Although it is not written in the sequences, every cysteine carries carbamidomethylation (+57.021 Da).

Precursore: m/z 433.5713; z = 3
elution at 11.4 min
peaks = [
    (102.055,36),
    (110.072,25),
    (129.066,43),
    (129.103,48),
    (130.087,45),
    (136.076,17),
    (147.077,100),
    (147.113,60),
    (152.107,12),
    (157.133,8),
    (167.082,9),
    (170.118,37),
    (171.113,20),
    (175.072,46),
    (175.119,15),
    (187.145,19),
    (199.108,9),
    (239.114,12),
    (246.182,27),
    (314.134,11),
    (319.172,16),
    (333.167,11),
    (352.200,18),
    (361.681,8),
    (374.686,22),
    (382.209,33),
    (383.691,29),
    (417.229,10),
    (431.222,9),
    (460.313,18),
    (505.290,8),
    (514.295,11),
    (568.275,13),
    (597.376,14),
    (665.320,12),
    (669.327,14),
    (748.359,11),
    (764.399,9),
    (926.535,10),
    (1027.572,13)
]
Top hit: SSPTDK(hib)HTLVK
Confidence: good
Modified residues: hydroxyisobutyrylation on K6
Precursor mass error: +3.3 ppm
Share of listed intensity explained: 57%
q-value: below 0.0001
Precursor neutral mass: 1297.692 Da
Order not shown by the fragments: D5-K6, T8-L9
Fragment matches:
imm H	110.072
y1-H2O	129.103
y1-NH3	130.087
a2	147.077
y1	147.113
internal PT-CO	171.113
b2	175.072
internal PT	199.108
internal HT	239.114
y2	246.182
internal PTD	314.134
internal K(hib)H	352.200
y4	460.313
y8-H2O²⁺	505.290
y8²⁺	514.295
internal TDK(hib)H	568.275
y5	597.376
y7	926.535
y8	1027.572

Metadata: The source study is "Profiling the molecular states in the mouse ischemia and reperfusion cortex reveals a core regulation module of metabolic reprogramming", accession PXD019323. Organism: Mus musculus. The digestion used trypsin. MS2 spectra: HCD, acquired on Q Exactive Plus.